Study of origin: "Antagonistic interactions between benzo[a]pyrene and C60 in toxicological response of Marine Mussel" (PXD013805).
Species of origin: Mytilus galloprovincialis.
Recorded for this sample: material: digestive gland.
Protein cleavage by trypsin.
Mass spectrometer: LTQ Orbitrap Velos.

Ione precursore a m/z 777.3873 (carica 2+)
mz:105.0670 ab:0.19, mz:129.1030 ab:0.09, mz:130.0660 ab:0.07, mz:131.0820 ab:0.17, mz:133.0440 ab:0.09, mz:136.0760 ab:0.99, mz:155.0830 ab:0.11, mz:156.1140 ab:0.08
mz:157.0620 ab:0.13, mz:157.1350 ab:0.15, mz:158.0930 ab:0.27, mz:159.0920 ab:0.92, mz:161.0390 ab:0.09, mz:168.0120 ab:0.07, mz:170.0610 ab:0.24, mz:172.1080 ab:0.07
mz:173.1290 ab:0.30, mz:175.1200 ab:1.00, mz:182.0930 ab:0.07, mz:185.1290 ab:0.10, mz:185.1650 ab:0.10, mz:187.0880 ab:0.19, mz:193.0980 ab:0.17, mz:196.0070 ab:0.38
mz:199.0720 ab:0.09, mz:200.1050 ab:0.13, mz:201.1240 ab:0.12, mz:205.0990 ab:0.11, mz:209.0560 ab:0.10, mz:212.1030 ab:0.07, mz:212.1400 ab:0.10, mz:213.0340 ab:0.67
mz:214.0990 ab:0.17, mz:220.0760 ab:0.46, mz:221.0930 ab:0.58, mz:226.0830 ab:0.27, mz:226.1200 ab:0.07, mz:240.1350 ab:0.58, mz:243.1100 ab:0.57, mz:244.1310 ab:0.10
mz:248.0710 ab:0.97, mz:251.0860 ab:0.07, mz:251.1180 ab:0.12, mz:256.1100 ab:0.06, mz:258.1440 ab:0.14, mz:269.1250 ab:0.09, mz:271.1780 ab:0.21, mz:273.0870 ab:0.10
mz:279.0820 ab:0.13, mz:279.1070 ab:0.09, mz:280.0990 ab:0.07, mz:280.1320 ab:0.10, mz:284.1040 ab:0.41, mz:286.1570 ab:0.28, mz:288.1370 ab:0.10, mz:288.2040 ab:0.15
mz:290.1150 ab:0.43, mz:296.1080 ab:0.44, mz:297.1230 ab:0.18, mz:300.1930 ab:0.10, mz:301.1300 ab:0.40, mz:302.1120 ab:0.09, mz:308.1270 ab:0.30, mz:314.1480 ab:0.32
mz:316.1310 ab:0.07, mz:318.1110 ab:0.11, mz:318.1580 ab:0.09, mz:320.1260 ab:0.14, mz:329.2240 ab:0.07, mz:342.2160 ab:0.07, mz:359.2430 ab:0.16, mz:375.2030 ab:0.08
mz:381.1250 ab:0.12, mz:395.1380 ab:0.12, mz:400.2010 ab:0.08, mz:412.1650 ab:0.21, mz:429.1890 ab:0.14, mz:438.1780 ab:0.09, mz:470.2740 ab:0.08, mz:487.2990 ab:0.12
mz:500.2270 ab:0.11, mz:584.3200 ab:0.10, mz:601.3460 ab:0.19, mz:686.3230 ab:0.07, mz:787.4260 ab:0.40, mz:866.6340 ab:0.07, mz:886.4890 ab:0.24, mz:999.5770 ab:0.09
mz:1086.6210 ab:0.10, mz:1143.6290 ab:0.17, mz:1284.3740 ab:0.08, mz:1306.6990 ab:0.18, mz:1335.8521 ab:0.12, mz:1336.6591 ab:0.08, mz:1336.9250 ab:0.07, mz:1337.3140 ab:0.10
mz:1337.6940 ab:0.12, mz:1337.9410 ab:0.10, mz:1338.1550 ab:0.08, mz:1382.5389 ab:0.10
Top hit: SC[+57.0215]YGSLVWNQAIR (prob. 99%)
Chemical formula: C68H104N20O20S; Monoisotopic mass: 1552.7456 Da; Precursor error: +9.3 ppm; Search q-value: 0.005; From protein: Chitinase (MGAL_10B011219, A0A8B6E560); Taxon: Mytilus galloprovincialis; Cleavage: one end was not made by the enzyme; Residues whose order the peaks leave open: S1-C2
Fragment ions: Imm-C(cam) 133.0440, Imm-Y 136.0760, y1-NH3 158.0930, Imm-W 159.0920, y1 175.1200, a2 220.0760, int. GSL-H2O 240.1350, b2 248.0710, int. GSL 258.1440, y2-NH3 271.1780, y2 288.2040, int. YGS-H2O 290.1150, int. SLV 300.1930, int. YGS 308.1270, int. NQA 314.1480, y3-NH3 342.2160, y3 359.2430, int. C[+57.0215]YG 381.1250, int. VWN 400.2010, int. WNQ 429.1890, y4-NH3 470.2740, y4 487.2990, int. WNQA 500.2270, y5-NH3 584.3200, y5 601.3460, y6 787.4260, y7 886.4890, y8 999.5770, y9 1086.6210, y10 1143.6290, y11 1306.6990